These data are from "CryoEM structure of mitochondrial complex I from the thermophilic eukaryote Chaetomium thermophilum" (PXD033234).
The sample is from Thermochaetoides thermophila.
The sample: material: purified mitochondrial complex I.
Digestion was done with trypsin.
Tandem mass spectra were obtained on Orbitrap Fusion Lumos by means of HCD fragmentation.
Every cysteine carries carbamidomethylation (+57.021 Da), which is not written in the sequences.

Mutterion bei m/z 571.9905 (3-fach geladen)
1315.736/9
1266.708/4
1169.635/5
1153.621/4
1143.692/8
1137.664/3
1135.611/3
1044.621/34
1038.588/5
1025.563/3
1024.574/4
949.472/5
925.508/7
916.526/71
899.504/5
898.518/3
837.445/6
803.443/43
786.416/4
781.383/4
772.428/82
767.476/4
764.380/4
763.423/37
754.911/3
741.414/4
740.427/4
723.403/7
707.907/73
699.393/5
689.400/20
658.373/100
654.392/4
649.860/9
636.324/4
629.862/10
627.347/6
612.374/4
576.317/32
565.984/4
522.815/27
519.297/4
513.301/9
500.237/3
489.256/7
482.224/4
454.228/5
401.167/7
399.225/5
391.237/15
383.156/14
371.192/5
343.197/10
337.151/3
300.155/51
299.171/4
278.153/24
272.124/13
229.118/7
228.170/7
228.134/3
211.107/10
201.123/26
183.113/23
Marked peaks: EV-CO internal = 201.123; EV-H2O internal = 211.107; LN internal = 228.134; VK internal = 228.170; EV internal = 229.118; VGD internal = 272.124; y2 = 278.153; LGQ internal = 299.171; b3 = 300.155; DVK internal = 343.197; VGDV internal = 371.192; y3 = 391.237; b4 = 399.225; EVGD internal = 401.167; y4 = 519.297; y9(2+) = 522.815; p-H2O(3+) = 565.984; y5 = 576.317; y11(2+) = 629.862; y12-NH3(2+) = 649.860; y12(2+) = 658.373; y6 = 689.400; y13-NH3(2+) = 699.393; y13(2+) = 707.907; y14-H2O(2+) = 763.423; y14(2+) = 772.428; y7-NH3 = 786.416; y7 = 803.443; y8-NH3 = 899.504; y8 = 916.526; b10 = 1025.563; y9 = 1044.621; y10 = 1143.692; y12 = 1315.736
Rank 1: GIEVGDVKLNLGQLMK
Est. probability: 99%
Modified residues: none; Molecular formula: C75H132N20O23S; Theoretical neutral mass: 1712.9495 Da; Precursor error: +0.1 ppm; Protein's organism: Chaetomium thermophilum; Stretches of unproven order: G1-I2, M15-K16